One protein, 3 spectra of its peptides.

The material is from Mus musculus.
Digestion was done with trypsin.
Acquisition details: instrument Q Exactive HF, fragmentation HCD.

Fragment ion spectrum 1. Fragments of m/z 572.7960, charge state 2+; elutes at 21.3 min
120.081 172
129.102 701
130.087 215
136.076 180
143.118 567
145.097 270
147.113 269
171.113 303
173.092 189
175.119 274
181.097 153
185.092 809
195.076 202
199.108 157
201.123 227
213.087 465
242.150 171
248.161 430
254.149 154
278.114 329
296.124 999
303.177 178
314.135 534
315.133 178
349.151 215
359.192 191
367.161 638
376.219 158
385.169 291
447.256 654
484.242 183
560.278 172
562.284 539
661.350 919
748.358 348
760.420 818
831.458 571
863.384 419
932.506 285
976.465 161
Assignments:
296.12  b3-H2O
661.35  y6
760.42  y7
185.09  a2
129.10  y1-H2O
447.26  y4
367.16  b4-H2O
831.46  y8
143.12  int AV-CO
562.28  y5
314.14  b3
213.09  b2
248.16  y2
171.11  int AV
385.17  b4
932.51  y9
145.10  int TA-CO
147.11  y1
130.09  y1-NH3
195.08  b2-H2O
359.19  y3-NH3
173.09  int TA
484.24  b5
376.22  y3
199.11  int PT
181.10  int PT-H2O
Peptide call: DPTAVVDAQTK (0.99)

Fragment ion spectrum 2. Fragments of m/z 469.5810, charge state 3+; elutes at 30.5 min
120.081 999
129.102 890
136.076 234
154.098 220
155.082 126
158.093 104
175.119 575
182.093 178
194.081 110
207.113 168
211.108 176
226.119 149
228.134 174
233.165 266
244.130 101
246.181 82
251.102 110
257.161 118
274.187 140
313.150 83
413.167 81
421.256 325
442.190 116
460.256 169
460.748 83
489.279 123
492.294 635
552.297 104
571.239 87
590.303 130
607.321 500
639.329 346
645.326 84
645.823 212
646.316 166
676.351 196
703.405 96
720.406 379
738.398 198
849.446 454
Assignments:
120.08  imm. F
492.29  y4
175.12  y1
607.32  y5
849.45  y7
720.41  y6
421.26  y3
645.82  y11-NH3^2+
211.11  b2-NH3
228.13  b2
274.19  y2
590.30  y10^2+
489.28  y8^2+
257.16  y2-NH3
158.09  y1-NH3
244.13  int DK
645.33  y11-H2O^2+
413.17  b4-NH3
Peptide call: VQSDKEIDAFVR (0.99)

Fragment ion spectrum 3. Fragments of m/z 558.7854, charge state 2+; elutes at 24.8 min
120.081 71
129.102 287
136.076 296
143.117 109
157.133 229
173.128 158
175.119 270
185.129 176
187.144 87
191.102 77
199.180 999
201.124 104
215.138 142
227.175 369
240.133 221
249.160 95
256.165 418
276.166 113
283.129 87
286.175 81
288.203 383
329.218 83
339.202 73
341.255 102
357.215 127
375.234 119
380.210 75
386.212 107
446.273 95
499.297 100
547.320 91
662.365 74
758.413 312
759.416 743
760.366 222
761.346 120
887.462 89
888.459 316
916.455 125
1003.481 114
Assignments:
288.20  y2
175.12  y1
760.37  y7
240.13  b3-H2O
173.13  a2
357.22  b4
916.46  y9
1003.48  y10
201.12  b2
329.22  a4
339.20  b4-H2O
Peptide call: LSGVGNADDLR (0.99)

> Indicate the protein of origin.
Choline dehydrogenase, mitochondrial (Chdh, Q8BJ64).

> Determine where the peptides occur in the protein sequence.
LSGVGNADDLR (309-319), VQSDKEIDAFVR (494-505), DPTAVVDAQTK (525-535).

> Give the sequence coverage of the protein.
34 of its 596 residues (6%).